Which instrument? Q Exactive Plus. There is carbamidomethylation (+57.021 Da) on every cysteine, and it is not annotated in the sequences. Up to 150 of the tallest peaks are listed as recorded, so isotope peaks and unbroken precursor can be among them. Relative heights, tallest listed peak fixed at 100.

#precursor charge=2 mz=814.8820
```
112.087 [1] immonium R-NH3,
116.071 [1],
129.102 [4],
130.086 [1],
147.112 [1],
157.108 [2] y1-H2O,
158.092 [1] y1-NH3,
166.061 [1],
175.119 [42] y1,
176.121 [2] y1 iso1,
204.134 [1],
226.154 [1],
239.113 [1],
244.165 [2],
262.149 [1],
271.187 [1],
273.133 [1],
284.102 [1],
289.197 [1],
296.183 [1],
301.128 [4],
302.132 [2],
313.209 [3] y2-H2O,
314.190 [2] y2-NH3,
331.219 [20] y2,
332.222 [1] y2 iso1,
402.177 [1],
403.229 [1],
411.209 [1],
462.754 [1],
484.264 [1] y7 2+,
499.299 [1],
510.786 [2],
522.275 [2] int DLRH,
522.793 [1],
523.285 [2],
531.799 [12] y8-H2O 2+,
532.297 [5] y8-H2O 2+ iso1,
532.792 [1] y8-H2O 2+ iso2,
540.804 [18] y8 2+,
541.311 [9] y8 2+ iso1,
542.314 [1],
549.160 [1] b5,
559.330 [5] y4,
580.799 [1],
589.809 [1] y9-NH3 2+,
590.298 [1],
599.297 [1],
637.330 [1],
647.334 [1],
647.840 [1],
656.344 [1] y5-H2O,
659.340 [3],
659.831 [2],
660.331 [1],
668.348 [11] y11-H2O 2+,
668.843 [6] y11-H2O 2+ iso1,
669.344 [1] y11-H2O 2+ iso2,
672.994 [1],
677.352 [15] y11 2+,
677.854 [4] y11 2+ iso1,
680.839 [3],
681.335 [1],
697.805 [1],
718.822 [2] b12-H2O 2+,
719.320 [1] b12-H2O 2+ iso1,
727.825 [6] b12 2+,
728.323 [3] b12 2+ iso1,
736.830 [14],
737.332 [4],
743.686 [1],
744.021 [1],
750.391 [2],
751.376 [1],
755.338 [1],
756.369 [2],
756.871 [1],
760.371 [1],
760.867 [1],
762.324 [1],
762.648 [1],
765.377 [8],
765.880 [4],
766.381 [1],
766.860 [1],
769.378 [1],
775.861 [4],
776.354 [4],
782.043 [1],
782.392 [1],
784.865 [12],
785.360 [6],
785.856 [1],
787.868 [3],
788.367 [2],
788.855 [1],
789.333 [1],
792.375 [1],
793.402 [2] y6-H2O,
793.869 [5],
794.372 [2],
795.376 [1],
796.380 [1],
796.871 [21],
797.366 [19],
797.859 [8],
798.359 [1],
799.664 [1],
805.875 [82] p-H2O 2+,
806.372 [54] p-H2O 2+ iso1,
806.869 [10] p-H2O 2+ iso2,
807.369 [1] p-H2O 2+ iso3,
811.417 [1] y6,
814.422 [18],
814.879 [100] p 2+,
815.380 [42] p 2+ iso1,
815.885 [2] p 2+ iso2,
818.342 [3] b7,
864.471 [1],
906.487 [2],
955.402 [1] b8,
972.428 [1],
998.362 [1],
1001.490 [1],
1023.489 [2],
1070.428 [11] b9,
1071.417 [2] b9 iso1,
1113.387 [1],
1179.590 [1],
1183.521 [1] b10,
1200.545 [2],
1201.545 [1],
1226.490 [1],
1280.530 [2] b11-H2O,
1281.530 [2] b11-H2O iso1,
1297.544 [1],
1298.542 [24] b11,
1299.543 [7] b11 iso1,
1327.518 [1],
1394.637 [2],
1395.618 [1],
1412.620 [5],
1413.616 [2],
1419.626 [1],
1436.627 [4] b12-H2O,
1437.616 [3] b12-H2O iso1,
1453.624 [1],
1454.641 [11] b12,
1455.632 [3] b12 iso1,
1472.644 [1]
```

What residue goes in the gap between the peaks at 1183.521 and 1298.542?
With a residue mass of 115.027, aspartate (D) matches the gap of 115.021.

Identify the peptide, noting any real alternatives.
1. CDSADLRHDIDRR: very strong

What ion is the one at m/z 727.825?
m/z 727.825 is labelled b12 2+, which refers to the first 12 residues (CDSADLRHDIDR), charge 2+.

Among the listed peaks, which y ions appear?
y1, y2, y4, y6, y7, y8 and y11.

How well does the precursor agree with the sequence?
The error is +0.6 ppm relative to the theoretical m/z of 814.8815.